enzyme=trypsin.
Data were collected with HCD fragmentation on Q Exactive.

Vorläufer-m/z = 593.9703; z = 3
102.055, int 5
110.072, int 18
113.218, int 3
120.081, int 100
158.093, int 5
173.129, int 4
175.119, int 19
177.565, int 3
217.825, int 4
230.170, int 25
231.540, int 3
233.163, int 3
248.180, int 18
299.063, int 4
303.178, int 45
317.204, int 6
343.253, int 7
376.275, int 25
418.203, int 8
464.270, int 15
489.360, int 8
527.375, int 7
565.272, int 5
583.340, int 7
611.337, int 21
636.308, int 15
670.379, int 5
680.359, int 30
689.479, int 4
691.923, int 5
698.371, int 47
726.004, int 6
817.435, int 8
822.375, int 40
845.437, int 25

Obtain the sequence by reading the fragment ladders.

For precursor m/z 593.9703 and charge 3+: neutral mass 1778.889 Da.

y series, C-terminal end first, starting from the mass of water plus a proton (19.018):
y1 175.119: +156.101 = R
y ion 303.178: +128.059 = tentatively Q, or A + G, order unknown
y ion 418.203: +115.025 = D
y ion 565.272: +147.069 = F
y ion 636.308: +71.036 = A
y ion 822.375: +186.067 = tentatively W, or A + D, or E + G, order unknown
The whole peptide (MH+) lies 957.52 above the last y ion, matching a gap (residues unknown)

b series, read from the N-terminus, beginning at a proton (1.007):
b1 317.204: +316.197 = S with the terminal +229.16
b2 464.270: +147.066 = F
b3 611.337: +147.067 = F
b4 698.371: +87.034 = S
b5 845.437: +147.066 = F

Given the precursor mass, the b ion at 845.437 and the y ion at 822.375 break bonds that are 113.09 apart: L/I

These steps get as far as [TMT6plex]-SFFSFL[186.067]AFD[128.059]R, leaving the gaps open. Read L as L or I.

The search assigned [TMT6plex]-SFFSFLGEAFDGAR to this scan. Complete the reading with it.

- GE: calculated 186.064, observed 186.067
- GA: calculated 128.059, observed 128.059
Calculated mass 1778.883 Da; observed 1778.889 Da.

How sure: very high, 99%
Fragment annotation:
F immonium	120.081
b4+	698.371
y3+	303.178
y8+	822.375
b4-H2O+	680.359
b5+	845.437
whole tag	230.170
b3+	611.337
y1+	175.119
y6+	636.308
b2+	464.270
y4+	418.203
a3+	583.340
b1+	317.204
y5+	565.272
y1-NH3+	158.093
E immonium	102.055
a4+	670.379